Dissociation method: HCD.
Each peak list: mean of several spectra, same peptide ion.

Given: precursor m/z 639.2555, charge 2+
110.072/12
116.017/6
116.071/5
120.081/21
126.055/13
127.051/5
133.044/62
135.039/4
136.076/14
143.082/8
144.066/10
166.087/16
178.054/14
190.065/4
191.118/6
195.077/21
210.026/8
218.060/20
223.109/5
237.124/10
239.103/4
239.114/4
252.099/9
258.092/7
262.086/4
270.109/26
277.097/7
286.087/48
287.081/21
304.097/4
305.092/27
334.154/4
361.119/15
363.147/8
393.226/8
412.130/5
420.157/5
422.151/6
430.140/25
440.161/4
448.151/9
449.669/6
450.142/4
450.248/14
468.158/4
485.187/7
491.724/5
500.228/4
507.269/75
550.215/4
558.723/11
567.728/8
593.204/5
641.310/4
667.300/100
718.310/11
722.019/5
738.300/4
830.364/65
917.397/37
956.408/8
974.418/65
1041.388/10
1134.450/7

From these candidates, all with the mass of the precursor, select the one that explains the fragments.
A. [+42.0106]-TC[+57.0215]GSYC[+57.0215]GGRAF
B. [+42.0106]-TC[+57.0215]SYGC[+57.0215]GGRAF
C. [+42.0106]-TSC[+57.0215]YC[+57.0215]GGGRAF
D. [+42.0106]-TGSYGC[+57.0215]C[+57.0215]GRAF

Final answer: A, [+42.0106]-TC[+57.0215]GSYC[+57.0215]GGRAF.

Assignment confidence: 99%
Ions assigned: y6 = 667.300; y5 = 507.269; y9 = 974.418; y7 = 830.364; Imm-C(cam) = 133.044; b2-H2O = 286.087; y8 = 917.397; internal C[+57.0215]GS = 305.092; b4-H2O = 430.140; internal C[+57.0215]GS-H2O = 287.081; Imm-F = 120.081; internal C[+57.0215]G = 218.060; y1 = 166.087; b3 = 361.119; y4 = 450.248; Imm-Y = 136.076; y10-H2O^2+ = 558.723; b1 = 144.066; y2 = 237.124; b9 = 1041.388; b4 = 448.151; y10^2+ = 567.728; y9-H2O = 956.408; y3 = 393.226; y10 = 1134.450; a4 = 420.157; b5-H2O = 593.204; a1 = 116.071; y6^2+ = 334.154; b2 = 304.097; internal C[+57.0215]G-CO = 190.065; internal C[+57.0215]GSY = 468.158